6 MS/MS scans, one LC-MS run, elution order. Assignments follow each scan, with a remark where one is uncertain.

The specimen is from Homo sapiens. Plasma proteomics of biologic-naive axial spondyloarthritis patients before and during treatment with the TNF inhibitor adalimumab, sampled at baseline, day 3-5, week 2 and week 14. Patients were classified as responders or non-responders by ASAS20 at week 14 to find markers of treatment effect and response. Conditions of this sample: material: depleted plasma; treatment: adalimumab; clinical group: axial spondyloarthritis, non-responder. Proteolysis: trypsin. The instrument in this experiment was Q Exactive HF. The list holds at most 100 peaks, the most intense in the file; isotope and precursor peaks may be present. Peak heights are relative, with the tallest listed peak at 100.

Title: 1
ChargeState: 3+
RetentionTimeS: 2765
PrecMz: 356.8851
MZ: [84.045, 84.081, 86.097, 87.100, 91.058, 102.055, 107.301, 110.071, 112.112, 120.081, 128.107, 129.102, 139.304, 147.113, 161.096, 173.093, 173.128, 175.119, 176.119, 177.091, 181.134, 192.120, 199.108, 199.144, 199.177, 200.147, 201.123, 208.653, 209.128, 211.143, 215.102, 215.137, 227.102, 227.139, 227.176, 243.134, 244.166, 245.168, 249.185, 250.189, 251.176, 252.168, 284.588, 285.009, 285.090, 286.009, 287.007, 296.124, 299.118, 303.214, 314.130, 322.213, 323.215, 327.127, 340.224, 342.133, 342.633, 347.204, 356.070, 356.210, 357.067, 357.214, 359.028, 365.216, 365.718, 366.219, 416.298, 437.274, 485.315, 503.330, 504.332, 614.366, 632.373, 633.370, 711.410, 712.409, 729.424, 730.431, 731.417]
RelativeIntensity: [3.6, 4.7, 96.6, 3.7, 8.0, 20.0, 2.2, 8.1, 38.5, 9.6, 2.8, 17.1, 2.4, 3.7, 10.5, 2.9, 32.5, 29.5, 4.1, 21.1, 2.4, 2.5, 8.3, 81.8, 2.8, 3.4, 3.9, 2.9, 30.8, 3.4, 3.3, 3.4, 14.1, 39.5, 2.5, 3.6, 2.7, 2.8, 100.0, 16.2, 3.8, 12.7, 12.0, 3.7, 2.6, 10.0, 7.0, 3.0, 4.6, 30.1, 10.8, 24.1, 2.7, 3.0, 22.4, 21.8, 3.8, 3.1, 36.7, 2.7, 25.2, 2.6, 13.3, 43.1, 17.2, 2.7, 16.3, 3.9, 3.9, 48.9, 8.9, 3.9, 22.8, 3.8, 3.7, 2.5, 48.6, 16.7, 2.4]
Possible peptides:
1) [Delta:H(2)C(2)]-ISLPESLKR 85%
Modified residues: an acetaldehyde adduct on the N-terminus | Share of listed intensity explained: 65% | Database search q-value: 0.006 | Observed mass: 1067.633 Da
Explained peaks: Imm-E-H2O 84.045, Imm-K-NH3 84.081, Imm-L/I 86.097, Imm-L/I M+1 87.100, Imm-E 102.055, a1 112.112, SL-CO internal 173.128, y1 175.119, PE-CO internal 199.108, a2 199.144, a2 M+1 200.147, SL internal 201.123, y3(2+) 208.653, b2-H2O 209.128, LP internal 211.143, PE internal 227.102, b2 227.139, y4(2+) 252.168, y2 303.214, b3-H2O 322.213, b3-H2O M+1 323.215, b3 340.224, y6(2+) 365.216, y6(2+) M+1 365.718, y6(2+) M+2 366.219, y3 416.298, b4 437.274, y4-H2O 485.315, y4 503.330, y4 M+1 504.332, y5-H2O 614.366, y5 632.373, y5 M+1 633.370, y6-H2O 711.410, y6-H2O M+1 712.409, y6 729.424, y6 M+1 730.431

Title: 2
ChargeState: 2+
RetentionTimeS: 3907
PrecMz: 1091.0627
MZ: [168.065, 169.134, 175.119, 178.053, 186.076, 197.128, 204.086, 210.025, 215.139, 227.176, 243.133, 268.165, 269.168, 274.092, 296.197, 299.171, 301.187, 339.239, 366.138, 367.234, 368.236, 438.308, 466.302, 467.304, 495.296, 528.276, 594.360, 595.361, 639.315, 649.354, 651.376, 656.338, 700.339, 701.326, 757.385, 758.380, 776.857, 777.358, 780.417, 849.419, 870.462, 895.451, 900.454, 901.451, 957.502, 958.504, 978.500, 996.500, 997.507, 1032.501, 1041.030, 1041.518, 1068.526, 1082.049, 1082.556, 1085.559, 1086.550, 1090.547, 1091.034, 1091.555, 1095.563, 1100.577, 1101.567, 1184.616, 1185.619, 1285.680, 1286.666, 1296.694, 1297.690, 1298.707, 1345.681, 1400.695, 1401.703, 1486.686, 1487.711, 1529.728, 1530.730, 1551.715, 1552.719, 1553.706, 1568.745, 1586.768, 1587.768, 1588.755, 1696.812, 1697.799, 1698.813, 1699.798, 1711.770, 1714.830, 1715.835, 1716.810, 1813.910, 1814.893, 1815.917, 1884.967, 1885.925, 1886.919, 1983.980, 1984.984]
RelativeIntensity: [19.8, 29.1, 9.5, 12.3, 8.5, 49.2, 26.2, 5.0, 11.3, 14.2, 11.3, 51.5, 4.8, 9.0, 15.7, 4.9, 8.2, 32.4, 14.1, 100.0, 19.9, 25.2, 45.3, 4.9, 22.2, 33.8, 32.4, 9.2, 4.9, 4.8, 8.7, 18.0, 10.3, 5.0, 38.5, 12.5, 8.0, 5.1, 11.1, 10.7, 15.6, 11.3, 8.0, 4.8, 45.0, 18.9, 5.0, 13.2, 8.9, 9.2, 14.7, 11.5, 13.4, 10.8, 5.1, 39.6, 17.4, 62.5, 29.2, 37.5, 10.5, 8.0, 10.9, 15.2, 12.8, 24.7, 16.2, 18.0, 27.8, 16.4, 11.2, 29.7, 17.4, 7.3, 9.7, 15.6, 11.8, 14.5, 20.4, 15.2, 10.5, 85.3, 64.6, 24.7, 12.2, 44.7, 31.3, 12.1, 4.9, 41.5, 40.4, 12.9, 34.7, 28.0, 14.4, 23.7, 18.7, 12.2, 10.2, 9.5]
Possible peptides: no confident match
Observed mass: 2180.111 Da

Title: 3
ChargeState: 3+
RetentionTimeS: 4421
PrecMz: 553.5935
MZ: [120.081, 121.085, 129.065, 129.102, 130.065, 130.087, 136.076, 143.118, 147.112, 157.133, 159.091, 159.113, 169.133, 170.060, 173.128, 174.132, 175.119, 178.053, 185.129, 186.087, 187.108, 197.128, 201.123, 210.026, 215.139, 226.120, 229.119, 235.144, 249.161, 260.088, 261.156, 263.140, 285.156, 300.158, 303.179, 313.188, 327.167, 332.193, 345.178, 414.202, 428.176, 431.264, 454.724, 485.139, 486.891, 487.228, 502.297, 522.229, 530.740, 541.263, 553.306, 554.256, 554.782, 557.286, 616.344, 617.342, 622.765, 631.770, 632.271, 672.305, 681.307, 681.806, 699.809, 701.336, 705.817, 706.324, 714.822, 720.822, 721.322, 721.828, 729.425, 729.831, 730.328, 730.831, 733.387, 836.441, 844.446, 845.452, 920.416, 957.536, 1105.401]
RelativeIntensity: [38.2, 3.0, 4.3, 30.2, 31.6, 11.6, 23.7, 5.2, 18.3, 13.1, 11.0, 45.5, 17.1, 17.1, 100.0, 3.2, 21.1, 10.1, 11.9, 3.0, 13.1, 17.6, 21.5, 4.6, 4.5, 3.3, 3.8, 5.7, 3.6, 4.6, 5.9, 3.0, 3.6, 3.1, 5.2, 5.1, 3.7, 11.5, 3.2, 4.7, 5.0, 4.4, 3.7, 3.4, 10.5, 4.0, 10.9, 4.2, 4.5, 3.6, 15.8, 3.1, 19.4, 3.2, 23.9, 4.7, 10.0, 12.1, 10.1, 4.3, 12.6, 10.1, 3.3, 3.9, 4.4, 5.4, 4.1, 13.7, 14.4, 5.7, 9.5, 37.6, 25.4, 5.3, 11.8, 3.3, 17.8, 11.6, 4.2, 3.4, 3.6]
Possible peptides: none found
Observed mass: 1657.759 Da

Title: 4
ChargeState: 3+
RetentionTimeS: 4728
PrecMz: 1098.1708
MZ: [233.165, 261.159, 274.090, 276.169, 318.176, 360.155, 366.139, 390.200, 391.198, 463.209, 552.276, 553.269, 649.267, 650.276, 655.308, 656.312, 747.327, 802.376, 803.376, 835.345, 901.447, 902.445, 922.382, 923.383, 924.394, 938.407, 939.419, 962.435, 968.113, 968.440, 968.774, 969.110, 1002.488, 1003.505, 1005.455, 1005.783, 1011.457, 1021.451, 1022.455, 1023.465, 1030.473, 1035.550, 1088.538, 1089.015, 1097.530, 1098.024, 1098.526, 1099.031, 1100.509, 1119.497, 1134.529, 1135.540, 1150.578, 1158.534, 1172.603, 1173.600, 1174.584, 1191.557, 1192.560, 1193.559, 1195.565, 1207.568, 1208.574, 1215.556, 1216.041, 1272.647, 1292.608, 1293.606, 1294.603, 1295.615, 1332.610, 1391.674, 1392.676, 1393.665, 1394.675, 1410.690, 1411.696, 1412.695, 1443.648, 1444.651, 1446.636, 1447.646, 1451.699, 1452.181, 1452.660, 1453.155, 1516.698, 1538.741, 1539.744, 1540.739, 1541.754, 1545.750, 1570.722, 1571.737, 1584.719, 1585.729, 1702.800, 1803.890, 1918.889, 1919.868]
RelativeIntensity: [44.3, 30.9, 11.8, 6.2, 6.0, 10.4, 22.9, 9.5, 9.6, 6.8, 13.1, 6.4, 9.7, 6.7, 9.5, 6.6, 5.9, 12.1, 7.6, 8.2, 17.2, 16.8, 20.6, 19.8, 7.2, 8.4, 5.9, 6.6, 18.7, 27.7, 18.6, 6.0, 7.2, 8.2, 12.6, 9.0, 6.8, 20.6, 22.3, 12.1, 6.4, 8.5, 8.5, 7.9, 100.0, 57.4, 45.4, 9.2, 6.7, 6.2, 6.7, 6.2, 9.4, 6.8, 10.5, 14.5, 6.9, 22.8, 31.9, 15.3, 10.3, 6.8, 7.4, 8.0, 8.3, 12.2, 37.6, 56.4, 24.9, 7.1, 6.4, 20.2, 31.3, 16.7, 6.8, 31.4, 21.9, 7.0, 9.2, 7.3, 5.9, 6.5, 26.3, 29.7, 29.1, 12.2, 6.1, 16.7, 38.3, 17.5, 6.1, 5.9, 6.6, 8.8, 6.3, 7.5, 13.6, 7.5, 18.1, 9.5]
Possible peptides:
1) FLEPFDIDDHQQVHC[Carbamidomethyl]PYDQ[Deamidated]LQIYANGK via the M+1 peak 45%
2) FLEPFDIDDHQ[Deamidated]QVHC[Carbamidomethyl]PYDQLQ[Deamidated]IYANGK 10%
3) FLEPFDIDDHQQ[Deamidated]VHC[Carbamidomethyl]PYDQLQ[Deamidated]IYANGK 10%
4) FLEPFDIDDHQ[Deamidated]QVHC[Carbamidomethyl]PYDQ[Deamidated]LQIYANGK 10%
Observed mass: 3291.491 Da (M+1 peak)
Explained peaks, assuming the first: a2 233.165, b2 261.159, y3 318.176, PFD internal 360.155, b3 390.200, y5 552.276, y24(3+) 968.113, y24(3+) M+1 968.440, y24(3+) M+2 968.774, y24(3+) M+3 969.110, y9 1035.550, y18(2+) 1100.509, y10 1150.578, y20(2+) 1215.556, y12-H2O 1392.676, y12 1410.690, y12 M+1 1411.696, y12 M+2 1412.695, b23(2+) 1452.181, y13 1570.722, y13 M+1 1571.737, b13 1584.719, b13 M+1 1585.729

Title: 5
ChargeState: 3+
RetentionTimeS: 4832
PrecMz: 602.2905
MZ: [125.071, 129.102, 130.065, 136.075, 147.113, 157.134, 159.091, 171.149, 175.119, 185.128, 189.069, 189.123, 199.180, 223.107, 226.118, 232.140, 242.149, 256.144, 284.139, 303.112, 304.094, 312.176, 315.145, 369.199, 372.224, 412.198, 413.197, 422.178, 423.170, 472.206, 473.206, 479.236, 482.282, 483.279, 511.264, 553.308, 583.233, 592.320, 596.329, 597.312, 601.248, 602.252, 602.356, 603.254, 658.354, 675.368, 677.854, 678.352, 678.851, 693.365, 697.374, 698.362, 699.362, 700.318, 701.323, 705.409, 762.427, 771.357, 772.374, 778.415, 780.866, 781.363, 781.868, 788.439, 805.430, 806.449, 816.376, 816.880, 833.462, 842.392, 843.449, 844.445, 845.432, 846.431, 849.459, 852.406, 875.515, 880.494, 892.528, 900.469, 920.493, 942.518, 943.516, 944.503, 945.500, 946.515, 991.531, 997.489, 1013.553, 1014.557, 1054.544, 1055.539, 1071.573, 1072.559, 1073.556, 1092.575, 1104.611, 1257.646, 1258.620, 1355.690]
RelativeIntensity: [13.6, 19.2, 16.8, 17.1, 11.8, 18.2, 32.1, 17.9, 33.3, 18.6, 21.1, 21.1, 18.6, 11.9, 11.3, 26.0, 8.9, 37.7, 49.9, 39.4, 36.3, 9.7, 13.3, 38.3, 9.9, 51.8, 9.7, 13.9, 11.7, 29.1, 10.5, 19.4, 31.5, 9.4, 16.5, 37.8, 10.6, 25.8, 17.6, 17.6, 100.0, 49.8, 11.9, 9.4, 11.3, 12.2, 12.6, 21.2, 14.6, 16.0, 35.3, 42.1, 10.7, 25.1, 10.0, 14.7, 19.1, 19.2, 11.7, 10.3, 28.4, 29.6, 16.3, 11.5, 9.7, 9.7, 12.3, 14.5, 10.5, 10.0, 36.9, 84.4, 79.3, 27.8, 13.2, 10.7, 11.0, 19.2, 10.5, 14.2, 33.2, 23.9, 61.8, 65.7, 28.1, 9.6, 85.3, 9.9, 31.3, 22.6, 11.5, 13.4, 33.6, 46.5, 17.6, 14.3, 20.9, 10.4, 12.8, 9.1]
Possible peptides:
1) MGN[Deamidated]FPWQVFTNIHGR 40%
2) MGNFPWQ[Deamidated]VFTNIHGR 35%
3) MGNFPWQVFTN[Deamidated]IHGR 20%
The doubt is over which residue is modified.
Observed mass: 1803.850 Da
Explained peaks, assuming the first: Imm-W 159.091, y1 175.119, b2 189.069, y2 232.140, b3 304.094, y3 369.199, PWQ internal 412.198, PWQ internal M+1 413.197, y4 482.282, PWQV internal 511.264, y5 596.329, y11(2+) 677.854, y6 697.374, y7 844.445, y8 943.516, y9-NH3 1054.544, y9-NH3 M+1 1055.539, y9 1071.573, y10 1257.646

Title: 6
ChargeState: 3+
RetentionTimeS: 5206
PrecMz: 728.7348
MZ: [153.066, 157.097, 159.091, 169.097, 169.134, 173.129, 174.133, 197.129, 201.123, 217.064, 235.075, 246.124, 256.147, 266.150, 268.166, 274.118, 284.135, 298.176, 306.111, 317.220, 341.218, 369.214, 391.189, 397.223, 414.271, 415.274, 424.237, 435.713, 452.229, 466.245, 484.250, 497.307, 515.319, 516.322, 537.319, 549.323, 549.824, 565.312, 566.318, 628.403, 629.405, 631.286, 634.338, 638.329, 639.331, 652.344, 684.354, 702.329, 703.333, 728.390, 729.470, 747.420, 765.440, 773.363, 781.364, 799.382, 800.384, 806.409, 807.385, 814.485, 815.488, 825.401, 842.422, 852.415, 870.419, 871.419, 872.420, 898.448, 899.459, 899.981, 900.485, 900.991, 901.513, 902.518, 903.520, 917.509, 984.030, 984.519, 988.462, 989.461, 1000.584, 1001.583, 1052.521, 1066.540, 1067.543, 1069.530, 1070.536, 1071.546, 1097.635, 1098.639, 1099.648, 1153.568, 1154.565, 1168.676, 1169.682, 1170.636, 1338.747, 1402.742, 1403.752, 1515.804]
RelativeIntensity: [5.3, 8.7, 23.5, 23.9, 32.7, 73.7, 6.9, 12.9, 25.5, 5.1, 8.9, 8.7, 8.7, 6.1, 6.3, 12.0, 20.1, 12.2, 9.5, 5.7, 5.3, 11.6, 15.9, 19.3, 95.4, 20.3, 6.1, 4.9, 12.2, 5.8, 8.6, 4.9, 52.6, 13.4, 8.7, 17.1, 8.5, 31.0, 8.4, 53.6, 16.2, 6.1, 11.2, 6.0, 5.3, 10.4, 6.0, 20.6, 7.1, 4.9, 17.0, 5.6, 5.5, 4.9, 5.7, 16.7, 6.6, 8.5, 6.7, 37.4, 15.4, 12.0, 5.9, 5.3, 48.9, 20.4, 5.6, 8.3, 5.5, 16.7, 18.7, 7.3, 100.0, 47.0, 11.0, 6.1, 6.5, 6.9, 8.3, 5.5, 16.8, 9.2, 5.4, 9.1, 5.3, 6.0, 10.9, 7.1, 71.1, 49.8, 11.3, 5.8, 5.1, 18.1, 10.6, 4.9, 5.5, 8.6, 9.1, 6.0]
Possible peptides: not identified
Observed mass: 2183.183 Da